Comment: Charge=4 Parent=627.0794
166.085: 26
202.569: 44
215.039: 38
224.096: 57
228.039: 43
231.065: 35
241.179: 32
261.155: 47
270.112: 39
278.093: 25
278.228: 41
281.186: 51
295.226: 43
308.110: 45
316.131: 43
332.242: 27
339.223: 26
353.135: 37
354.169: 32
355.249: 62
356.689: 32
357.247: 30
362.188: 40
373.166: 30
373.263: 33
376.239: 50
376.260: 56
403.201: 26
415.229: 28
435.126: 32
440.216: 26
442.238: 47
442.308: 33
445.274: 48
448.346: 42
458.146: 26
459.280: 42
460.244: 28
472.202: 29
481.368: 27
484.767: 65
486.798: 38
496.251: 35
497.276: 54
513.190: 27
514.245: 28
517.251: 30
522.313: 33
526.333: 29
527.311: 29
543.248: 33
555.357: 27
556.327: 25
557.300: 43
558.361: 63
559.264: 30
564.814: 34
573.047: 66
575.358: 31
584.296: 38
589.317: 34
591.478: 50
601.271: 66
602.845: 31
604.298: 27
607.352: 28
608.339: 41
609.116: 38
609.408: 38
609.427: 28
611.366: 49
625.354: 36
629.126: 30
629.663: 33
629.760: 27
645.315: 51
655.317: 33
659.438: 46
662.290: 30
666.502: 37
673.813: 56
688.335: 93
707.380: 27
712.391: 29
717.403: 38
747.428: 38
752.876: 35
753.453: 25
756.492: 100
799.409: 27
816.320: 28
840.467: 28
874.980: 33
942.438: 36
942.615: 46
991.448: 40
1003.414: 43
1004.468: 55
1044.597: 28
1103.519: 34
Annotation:
445.274  y4
558.361  y5
756.492  y7
942.615  y9
373.166  b3
557.300  b5
688.335  b6
543.248  b9-NH3 2+
Sequence: KEDIAMWEVNEAFSVVVLANIK [90%]
Mods: none; Chemical formula: C114H181N27O34S; Precursor mass error: -4.0 ppm; Cleavages seen: 7 of 21; From protein: Acetyl-CoA acetyltransferase, mitochondrial (Acat1, P17764); Residues: 341-362; Neutral mass: 2504.288 Da; Order not shown by the fragments: K1-D3, I4-A5, W7-F13, S14-V15, A19-K22

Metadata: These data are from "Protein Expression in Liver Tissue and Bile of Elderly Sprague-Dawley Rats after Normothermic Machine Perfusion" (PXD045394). The biological material was derived from Rattus norvegicus. The protease used was trypsin. Mass spectrometer used: impact II.